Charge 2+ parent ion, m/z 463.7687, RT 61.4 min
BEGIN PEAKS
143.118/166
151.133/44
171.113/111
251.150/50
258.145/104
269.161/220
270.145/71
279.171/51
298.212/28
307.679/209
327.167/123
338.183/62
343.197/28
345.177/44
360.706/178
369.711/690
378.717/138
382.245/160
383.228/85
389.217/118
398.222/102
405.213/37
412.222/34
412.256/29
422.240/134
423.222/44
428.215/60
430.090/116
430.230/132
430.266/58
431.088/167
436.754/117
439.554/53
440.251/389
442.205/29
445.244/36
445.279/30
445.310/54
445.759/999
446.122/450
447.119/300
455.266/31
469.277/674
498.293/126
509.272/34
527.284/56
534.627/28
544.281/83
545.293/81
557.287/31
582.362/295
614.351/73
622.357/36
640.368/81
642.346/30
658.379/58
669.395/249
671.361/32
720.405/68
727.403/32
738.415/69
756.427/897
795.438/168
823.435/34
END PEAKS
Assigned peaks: y7 = 756.427 | y7-H2O++ = 369.711 | y4 = 469.277 | b5-H2O = 440.251 | y5 = 582.362 | y6 = 669.395 | y2 = 269.161 | b8 = 795.438 | a2 = 143.118 | y3 = 382.245 | y7++ = 378.717 | b4-H2O = 327.167 | b8-H2O++ = 389.217 | b2 = 171.113 | b3 = 258.145 | b8++ = 398.222 | b6 = 545.293 | b7-H2O = 640.368 | y7-H2O = 738.415 | int. SIH = 338.183 | b7 = 658.379 | b6-H2O = 527.284 | y2-H2O = 251.150 | b4 = 345.177
Best hit: GLSSLSIHL, secure
Modified residues: none | Chemical formula: C41H71N11O13 | Mass error: -0.5 ppm | Bond coverage: 7 of 8 | Protein match: Calcium/calmodulin-dependent protein kinase kinase 2 (CAMKK2, Q96RR4) | Position in protein: 39-47 | Observed mass: 925.523 Da

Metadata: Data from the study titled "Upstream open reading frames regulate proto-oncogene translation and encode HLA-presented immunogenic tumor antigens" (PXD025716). The sample was prepared from Homo sapiens. Conditions of this sample: material: CD34-enriched hematopoietic progenitor cells from mobilized blood; clinical group: benign (no hematological malignancy); extract: HLA class I peptides (W6/32 immunoaffinity); method: nano-LC-MS/MS, Orbitrap Fusion Lumos, CID, positive. Protease: none. Fragmented using CID.